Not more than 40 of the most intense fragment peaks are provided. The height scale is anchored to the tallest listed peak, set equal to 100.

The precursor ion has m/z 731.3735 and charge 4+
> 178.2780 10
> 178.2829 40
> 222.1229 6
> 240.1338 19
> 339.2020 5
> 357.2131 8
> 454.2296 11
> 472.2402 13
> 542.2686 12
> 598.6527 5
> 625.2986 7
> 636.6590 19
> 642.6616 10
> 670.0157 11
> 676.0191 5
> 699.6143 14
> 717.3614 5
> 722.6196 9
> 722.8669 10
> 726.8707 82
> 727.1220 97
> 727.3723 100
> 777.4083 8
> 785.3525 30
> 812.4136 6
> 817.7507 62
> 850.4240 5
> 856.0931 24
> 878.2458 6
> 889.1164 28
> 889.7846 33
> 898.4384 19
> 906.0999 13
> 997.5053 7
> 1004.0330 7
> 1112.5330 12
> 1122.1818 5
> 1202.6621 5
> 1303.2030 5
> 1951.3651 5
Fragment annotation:
542.2686 y4+
785.3525 y7+
898.4384 y8+
997.5053 y9+
1112.5330 y10+
625.2986 y11++
717.3614 y13++
817.7507 y21+++
856.0931 y22+++
889.1164 y23+++
357.2131 b3+
472.2402 b4+
642.6616 b16+++
240.1338 b2-H2O+
339.2020 b3-H2O+
454.2296 b4-H2O+
726.8707 parent-H2O++++
727.1220 parent-NH3++++
727.3723 parent-NH3++++ isotope
Possible peptides: {"EKVDPYLRPLYDALHDVLGADHTER": "good, 90%"}
Modified residues: none; Chemical formula: C130H200N36O41; Calculated mass: 2921.4672 Da; Explained intensity: 71%; Cleavages seen: 10 of 24; Order not fixed by the main ion series: E1-K2, P5-D12, A13-L14, G19-D21, H22-R25

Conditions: The material is from Bacillus subtilis subsp. subtilis str. 168. The sample: strain: 168; material: cells, soluble proteome; treatment: in-cell crosslinking with DSSO; extract: crosslinked peptides enriched by cation exchange and size exclusion chromatography. Cleaved with trypsin. Which instrument? Orbitrap Fusion Lumos.